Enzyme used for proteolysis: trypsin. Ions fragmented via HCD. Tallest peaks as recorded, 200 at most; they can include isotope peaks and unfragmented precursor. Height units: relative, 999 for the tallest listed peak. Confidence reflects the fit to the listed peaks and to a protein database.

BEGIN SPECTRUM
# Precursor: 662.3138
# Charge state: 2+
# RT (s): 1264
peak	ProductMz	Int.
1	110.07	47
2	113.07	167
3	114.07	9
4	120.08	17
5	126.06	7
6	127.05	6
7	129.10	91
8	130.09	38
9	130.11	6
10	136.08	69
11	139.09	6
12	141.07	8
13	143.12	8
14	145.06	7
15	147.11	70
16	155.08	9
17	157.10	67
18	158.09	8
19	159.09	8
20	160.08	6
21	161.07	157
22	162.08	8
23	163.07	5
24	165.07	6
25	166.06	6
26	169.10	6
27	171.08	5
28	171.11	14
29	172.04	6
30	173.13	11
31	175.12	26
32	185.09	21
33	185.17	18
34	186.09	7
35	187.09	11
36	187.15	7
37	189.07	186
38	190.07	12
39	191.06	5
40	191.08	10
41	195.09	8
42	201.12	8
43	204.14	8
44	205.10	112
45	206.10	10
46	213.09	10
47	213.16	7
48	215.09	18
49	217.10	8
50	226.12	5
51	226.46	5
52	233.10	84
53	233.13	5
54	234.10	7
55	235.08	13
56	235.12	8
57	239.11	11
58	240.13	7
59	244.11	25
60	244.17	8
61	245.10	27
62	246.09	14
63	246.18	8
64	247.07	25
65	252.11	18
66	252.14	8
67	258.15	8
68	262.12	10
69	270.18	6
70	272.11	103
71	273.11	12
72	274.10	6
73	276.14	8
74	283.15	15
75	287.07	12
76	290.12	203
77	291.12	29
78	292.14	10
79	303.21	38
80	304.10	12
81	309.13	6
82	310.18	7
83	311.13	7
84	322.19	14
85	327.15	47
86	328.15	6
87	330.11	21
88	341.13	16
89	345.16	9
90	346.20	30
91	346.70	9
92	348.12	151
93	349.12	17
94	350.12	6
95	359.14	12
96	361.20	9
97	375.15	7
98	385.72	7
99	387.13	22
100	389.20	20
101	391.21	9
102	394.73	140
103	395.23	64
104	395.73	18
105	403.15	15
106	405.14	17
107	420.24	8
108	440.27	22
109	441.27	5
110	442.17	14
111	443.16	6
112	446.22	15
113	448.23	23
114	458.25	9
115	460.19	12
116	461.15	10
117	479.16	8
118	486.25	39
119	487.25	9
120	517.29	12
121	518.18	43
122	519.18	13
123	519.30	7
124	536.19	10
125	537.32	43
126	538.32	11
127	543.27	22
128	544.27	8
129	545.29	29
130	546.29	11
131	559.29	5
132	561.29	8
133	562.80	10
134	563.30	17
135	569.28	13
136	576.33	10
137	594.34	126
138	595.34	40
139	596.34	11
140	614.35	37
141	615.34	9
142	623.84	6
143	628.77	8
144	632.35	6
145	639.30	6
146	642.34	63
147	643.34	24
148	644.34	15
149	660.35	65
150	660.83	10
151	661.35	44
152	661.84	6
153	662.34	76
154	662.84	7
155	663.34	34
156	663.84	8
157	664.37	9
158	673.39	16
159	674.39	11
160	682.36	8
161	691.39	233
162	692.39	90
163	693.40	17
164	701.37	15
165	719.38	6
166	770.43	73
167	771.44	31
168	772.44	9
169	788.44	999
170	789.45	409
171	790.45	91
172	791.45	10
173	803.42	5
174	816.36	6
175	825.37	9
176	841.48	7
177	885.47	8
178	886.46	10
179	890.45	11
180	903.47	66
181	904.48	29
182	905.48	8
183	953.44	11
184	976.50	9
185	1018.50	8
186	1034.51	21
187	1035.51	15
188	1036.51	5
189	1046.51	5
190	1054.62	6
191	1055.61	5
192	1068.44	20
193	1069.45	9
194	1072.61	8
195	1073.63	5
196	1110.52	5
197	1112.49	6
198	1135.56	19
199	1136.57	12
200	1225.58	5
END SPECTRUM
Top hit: GMTMDPPGPHGVK (confidence 99%)
Chemical formula: C56H90N16O17S2; Theoretical neutral mass: 1322.6111 Da; Intensity explained: 70%; Bonds covered: 11 of 12; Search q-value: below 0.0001; Residues the ladder does not order: G1-M2
Ions assigned: y8 788.44, y8 isotope 789.45, y7 691.39, b3 290.12, b2 189.07, a2 161.07, int. TMD 348.12, y8++ 394.73, y6 594.34, int. MT-CO 205.10, b3-H2O 272.11, y8 2nd isotope 790.45, y1-H2O 129.10, y7 isotope 692.39, int. MT 233.10, y1 147.11, int. GV 157.10, y9 903.47, y8++ isotope 395.23, immonium H 110.07, b5-H2O 518.18, y5 537.32, y6 isotope 595.34, int. PPGPH 486.25, y1-NH3 130.09, y3 303.21, y7++ 346.20, b3 isotope 291.12, int. PGPHGV 545.29, y9 isotope 904.48, int. MD 247.07, int. PPGPHG 543.27, y4 440.27, y10 1034.51, int. DP-CO 185.09, int. TMD-H2O 330.11, int. PGPH 389.20, y11 1135.56, int. MT-H2O 215.09, y8++ 2nd isotope 395.73, y7 2nd isotope 693.40, y10 isotope 1035.51, int. PGPHG 446.22, b4-H2O 403.15, b5-H2O isotope 519.18, y11 isotope 1136.57, b3-H2O isotope 273.11, b2 isotope 190.07, y5 isotope 538.32, int. PGPHGV isotope 546.29, y8 3rd isotope 791.45, b5 536.19, a3 262.12, int. DP 213.09, int. MT-CO isotope 206.10, int. PG 155.08, y7++ isotope 346.70, int. PPGPH isotope 487.25, int. PHGV 391.21, int. HG 195.09, int. PH 235.12, int. MTMD 479.16, y2 246.18, y9-H2O 885.47, y9 2nd isotope 905.48, a2 isotope 162.08, int. PPGPHG isotope 544.27, int. PPG 252.14, int. MT isotope 234.10, y1-H2O isotope 130.11, y10 2nd isotope 1036.51, y4 isotope 441.27